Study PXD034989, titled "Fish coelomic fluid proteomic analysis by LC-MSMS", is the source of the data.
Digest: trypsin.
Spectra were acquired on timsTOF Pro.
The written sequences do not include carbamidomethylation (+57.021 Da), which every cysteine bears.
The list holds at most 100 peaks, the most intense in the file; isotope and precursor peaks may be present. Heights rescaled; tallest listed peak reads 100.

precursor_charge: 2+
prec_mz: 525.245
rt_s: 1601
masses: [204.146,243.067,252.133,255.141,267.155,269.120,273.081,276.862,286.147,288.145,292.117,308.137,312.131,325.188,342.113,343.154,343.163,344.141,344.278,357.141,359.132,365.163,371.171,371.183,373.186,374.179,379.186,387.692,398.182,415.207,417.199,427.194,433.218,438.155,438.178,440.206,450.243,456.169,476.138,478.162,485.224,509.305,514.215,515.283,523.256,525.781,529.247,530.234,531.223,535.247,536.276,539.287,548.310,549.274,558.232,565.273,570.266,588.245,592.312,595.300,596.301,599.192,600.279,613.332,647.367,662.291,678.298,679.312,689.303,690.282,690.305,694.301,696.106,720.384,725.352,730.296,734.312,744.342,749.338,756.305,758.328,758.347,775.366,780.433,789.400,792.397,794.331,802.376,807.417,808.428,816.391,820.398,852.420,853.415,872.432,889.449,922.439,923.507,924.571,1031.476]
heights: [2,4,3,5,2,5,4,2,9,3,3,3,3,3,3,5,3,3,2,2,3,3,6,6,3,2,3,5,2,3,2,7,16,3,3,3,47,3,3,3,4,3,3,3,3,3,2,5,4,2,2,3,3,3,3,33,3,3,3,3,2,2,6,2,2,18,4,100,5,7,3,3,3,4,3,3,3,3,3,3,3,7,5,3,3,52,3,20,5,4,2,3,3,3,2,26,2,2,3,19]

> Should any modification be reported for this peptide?
Modifications to report: none.

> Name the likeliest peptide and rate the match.
CPLNDFQR (very high, 99%)

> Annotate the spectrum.
286.147 y2-NH3; 325.188 PLN internal; 371.171 b3; 387.692 y6-H2O²⁺; 433.218 y3-NH3; 450.243 y3; 485.224 b4; 565.273 y4; 662.291 y5-NH3; 679.312 y5; 775.366 y6-NH3; 792.397 y6; 872.432 y7-NH3; 889.449 y7